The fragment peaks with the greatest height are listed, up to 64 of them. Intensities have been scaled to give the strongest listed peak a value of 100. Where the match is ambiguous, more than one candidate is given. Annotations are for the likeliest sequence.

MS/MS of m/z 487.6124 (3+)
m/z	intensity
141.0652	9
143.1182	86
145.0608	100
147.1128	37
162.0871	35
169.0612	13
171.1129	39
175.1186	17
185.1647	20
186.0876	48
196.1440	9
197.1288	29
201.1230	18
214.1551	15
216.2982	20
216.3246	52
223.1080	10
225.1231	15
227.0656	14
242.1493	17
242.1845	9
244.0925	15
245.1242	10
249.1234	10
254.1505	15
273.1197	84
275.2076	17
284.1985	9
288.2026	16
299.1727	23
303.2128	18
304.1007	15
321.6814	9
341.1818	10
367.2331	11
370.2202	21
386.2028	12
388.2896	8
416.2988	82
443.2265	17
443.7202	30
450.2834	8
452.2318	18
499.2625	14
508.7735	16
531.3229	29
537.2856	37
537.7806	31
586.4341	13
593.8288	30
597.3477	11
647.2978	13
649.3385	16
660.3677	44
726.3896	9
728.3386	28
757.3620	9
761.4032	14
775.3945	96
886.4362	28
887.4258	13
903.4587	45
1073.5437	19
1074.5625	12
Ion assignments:
147.1128	y1
275.2076	y2
370.2202	b4
388.2896	y3
499.2625	b5
586.4341	y5
649.3385	b12-NH3^2+
728.3386	b7
1073.5437	b10
1074.5625	y9-NH3
Interpretation: RAAAENDFVVLKK
Reliability: highly likely
Elemental formula: C65H109N19O19 | Calculated mass: 1459.8147 Da | Mass error: +0.4 ppm | Share of listed intensity explained: 12% | Taxon: Bos taurus | Neutral mass: 1459.815 Da | Order not shown by the fragments: R1-A4, N6-D7
Another precursor seems to contribute: SGQLGLQDEDLRK/3 at m/z 486.92, with b2 145.0608, b3 273.1197, y2 303.2128, b4 386.2028, y3 416.2988, b5 443.2265, y4 531.3229, y5 660.3677, y6 775.3945, y7 903.4587

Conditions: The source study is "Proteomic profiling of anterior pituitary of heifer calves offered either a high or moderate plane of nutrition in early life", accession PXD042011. The origin of the sample is Bos taurus. Experimental condition: material: anterior pituitary; treatment: high plane of nutrition; time: 21 weeks of age. Enzymatic digestion was performed using trypsin. Acquisition details: instrument Q Exactive HF, fragmentation HCD.